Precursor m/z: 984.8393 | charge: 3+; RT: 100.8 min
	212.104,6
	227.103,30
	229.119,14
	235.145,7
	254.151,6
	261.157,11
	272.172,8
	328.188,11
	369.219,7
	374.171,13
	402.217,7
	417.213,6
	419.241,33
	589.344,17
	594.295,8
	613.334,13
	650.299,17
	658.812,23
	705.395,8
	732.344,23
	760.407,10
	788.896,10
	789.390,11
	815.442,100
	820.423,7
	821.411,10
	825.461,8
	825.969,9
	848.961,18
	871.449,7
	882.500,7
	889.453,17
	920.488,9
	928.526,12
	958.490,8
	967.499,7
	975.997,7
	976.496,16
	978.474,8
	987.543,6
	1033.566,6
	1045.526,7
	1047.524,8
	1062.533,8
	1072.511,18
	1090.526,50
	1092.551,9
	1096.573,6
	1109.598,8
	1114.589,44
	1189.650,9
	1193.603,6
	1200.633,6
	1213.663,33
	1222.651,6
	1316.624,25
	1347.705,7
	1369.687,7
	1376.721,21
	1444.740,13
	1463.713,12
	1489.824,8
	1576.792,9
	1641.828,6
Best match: [Carbamidomethyl]-VPYPVFESNPEFLYVEGLPEGIPFR
Estimated confidence: 65%
Other contenders: none close
Peaks accounted for: 212.10 -> internal NP, 227.10 -> internal PE, 229.12 -> internal VE, 254.15 -> b(2), 374.17 -> internal PEF, 402.22 -> y(3)-NH3, 417.21 -> b(3), 419.24 -> y(3), 589.34 -> y(5), 613.33 -> b(5), 760.41 -> b(6), 815.44 -> y(7), 871.45 -> b(7)-H2O, 889.45 -> b(7), 928.53 -> y(8), 976.50 -> b(8), 1062.53 -> a(9), 1072.51 -> b(9)-H2O, 1090.53 -> b(9), 1096.57 -> y(10)-H2O, 1114.59 -> y(10), 1213.66 -> y(11), 1316.62 -> b(11), 1376.72 -> y(12), 1463.71 -> b(12), 1489.82 -> y(13), 1576.79 -> b(13)

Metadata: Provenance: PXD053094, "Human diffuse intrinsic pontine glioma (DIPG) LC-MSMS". Sampled organism(s): Homo sapiens. The sample: material: anti-Flag immunoprecipitate from whole-cell lysate; extract: Flag affinity pull-down, SDS-PAGE gel bands. The digesting enzyme was trypsin. Instrument and fragmentation method: Q Exactive HF, HCD.